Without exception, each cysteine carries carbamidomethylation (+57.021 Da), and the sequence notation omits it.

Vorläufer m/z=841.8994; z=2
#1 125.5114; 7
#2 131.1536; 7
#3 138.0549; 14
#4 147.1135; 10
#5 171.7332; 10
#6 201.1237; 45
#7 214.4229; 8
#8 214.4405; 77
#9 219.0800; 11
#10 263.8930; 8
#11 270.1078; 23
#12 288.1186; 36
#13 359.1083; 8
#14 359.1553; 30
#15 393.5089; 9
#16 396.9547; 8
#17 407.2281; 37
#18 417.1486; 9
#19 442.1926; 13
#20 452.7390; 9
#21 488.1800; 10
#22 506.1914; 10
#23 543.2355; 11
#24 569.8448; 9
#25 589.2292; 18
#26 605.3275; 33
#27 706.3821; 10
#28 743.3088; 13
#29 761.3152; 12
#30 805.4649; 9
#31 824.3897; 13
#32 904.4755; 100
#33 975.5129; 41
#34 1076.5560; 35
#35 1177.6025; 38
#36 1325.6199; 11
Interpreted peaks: 147.1135 is y1, 407.2281 is y3, 605.3275 is y5, 706.3821 is y6, 904.4755 is y8, 452.7390 is y8^2, 975.5129 is y9, 1076.5560 is y10, 1177.6025 is y11, 288.1186 is b3, 359.1553 is b4, 506.1914 is b5, 270.1078 is b3-H2O, 442.1926 is b5-CH4SO, 488.1800 is b5-H2O, 589.2292 is b6-H2O, 761.3152 is b8-H2O, 219.0800 is internal AM(ox)
Candidate peptides:
1. ATDAM(ox)TTAPTTPTPYK	very high
Molecular formula: C72H115N17O27S; Error: -1.6 ppm; Share of listed intensity explained: 63%; Taxon: Saccharomyces cerevisiae; Order not fixed by the main ion series: A1-D3, P9-T10, P12-T13, P14-Y15

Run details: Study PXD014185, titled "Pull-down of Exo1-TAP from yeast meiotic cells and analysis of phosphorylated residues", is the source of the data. Biological source: Saccharomyces cerevisiae. Conditions of this sample: strain: VBD2070; material: meiotic cells; genotype: ndt80 deletion, Exo1-TAP, inducible CDC5; treatment: CDC5 induction; time: 8 h 15 min in meiosis (1 h 15 min after CDC5 induction); medium: sporulation medium; extract: Exo1-TAP pull-down, excised gel band. enzyme=trypsin. Spectra were recorded on Q Exactive HF-X using HCD fragmentation.